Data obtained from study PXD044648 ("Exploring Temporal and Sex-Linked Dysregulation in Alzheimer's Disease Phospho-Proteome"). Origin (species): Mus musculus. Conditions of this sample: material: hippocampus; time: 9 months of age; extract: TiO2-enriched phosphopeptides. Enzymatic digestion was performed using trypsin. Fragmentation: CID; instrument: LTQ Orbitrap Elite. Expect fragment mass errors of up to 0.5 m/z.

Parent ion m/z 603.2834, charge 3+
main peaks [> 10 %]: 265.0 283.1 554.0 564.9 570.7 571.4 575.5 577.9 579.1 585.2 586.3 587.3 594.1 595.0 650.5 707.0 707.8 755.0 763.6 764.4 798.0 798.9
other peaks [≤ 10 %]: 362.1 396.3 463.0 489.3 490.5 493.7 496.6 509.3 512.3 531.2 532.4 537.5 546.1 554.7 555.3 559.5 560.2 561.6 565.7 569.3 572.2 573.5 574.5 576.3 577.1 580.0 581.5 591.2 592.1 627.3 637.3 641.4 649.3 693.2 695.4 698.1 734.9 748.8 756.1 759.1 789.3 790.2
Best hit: LTPAEEESNSLQLLS(+79.97)P (90%)
Calculated mass: 1806.8288 Da
Backbone bonds with an ion: 5 of 15
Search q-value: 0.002
From protein: Metaxin (Mtx3, D3YTP3)
Species: Mus musculus
Order not fixed by the main ion series: L1-E5, E6-L11, S15-P16
Assigned peaks: 283.1: y2; 396.3: y3; 509.3: y4; 637.3: y5; 512.3: b5; 586.3: b11++; 650.5: b12++; 707.0: b13++; 763.6: b14++; 265.0: y2-H2O; 798.0: b15-H3PO4++; 570.7: prec-H3PO4+++